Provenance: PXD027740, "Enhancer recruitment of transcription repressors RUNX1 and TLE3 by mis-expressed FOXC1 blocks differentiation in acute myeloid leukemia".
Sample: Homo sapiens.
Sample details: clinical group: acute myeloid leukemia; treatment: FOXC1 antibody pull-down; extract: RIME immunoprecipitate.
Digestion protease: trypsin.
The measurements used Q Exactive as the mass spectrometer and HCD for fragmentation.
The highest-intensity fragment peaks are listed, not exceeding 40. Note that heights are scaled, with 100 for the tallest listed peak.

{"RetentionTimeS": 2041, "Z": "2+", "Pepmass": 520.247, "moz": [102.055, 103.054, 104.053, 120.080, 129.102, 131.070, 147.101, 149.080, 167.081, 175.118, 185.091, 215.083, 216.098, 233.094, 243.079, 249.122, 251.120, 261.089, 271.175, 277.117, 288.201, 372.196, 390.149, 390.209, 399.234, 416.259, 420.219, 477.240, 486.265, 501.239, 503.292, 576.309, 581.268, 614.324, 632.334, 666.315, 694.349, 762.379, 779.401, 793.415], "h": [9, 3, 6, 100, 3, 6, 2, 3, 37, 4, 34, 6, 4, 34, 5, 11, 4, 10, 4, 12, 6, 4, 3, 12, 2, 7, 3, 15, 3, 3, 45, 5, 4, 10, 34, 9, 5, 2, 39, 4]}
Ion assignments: 288.201 is y2 | 416.259 is y3 | 503.292 is y4 | 632.334 is y5 | 779.401 is y6 | 261.089 is b2 | 271.175 is y2-NH3 | 399.234 is y3-NH3 | 486.265 is y4-NH3 | 614.324 is y5-H2O | 762.379 is y6-NH3 | 243.079 is b2-H2O | 390.149 is b3-H2O | 102.055 is a1 | 233.094 is a2 | 216.098 is SQ internal | 249.122 is FE-CO internal | 277.117 is FE internal | 372.196 is SQR internal | 501.239 is ESQR internal | 104.053 is immonium M | 120.080 is immonium F
Suggested sequence: EMFESQRI
Assignment confidence: 99%
Also possible: none
Modifications: none
Calculated mass: 1038.4804 Da
Matched intensity: 69%
Bonds covered: 5 of 7
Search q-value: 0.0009
Taxon: Homo sapiens
Order not fixed by the main ion series: E1-M2, R7-I8